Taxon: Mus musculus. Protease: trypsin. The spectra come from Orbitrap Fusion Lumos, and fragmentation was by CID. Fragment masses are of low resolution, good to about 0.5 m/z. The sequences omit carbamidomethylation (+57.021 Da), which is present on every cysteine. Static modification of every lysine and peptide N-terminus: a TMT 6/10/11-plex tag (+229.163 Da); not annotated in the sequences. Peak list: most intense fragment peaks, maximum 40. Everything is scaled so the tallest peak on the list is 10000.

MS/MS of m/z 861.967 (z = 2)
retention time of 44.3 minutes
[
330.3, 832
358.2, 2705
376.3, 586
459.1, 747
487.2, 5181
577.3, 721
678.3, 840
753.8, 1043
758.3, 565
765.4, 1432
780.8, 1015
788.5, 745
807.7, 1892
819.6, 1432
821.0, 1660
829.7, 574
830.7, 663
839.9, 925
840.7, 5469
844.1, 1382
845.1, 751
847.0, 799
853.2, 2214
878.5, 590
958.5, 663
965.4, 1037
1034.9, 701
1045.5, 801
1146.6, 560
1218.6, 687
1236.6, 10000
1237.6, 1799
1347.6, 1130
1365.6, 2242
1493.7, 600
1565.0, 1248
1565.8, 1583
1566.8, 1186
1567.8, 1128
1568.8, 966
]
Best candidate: QEPSSSLSTSNK, probability 0.99
Modified residues: only the fixed ones
Elemental formula: C66[13C]8H125N17[15N]2O27
Calculated monoisotopic mass: 1721.9201 Da
Intensity explained: 58%
Backbone bonds with an ion: 8 of 11
Protein: Tyrosine-protein phosphatase non-receptor type 13 (Ptpn13, Q64512)
Residues: 1328-1339
Annotated peaks:
330.3: a1
358.2: b1
376.3: y1
459.1: a2
487.2: b2
577.3: y3
678.3: y4
758.3: b5
765.4: y5
853.2: precursor-H2O 2+
878.5: y6
958.5: b7
965.4: y7
1045.5: b8
1146.6: b9
1218.6: y10-H2O
1236.6: y10
1237.6: y10 13C
1347.6: b11
1365.6: y11